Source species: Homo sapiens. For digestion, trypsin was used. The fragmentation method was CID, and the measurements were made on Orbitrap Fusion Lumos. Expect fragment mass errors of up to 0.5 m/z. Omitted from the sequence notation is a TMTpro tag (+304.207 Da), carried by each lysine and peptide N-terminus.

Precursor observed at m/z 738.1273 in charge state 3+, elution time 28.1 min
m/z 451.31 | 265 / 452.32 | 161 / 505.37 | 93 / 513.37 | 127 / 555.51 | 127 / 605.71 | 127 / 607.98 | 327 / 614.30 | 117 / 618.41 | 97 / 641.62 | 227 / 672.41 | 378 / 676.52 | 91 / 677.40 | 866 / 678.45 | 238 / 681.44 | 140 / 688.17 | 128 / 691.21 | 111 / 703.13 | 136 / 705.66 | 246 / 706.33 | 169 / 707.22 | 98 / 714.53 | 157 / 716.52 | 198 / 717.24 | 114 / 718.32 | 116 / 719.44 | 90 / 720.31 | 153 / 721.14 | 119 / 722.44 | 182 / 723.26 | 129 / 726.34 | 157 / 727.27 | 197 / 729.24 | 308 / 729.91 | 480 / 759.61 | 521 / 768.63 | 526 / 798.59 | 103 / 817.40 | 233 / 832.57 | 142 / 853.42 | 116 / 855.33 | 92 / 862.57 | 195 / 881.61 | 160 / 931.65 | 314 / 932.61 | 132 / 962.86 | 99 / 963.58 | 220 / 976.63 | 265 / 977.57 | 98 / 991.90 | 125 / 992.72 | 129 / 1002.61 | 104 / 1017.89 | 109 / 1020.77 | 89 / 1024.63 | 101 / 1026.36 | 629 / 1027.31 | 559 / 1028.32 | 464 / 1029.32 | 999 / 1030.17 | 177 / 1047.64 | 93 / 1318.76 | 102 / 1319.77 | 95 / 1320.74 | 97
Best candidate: AEITLVATKPEK, 0.99
Elemental formula: C82[13C]21H177N17[15N]6O28
Precursor mass error: -2.7 ppm
Intensity explained: 30%
Cleavages seen: 9 of 11
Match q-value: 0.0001
Organism: Homo sapiens
Observed mass: 2211.360 Da
Assigned peaks:
* 451.31 = y1+
* 505.37 = b2+
* 555.51 = y4++
* 618.41 = b3+
* 641.62 = y6++
* 677.40 = y3+
* 678.45 = y3+ iso1
* 691.21 = y7++
* 759.61 = b9-H2O++
* 768.63 = b9++
* 817.40 = b10++
* 832.57 = b5+
* 881.61 = b11++
* 931.65 = b6+
* 932.61 = b6+ iso1
* 1002.61 = b7+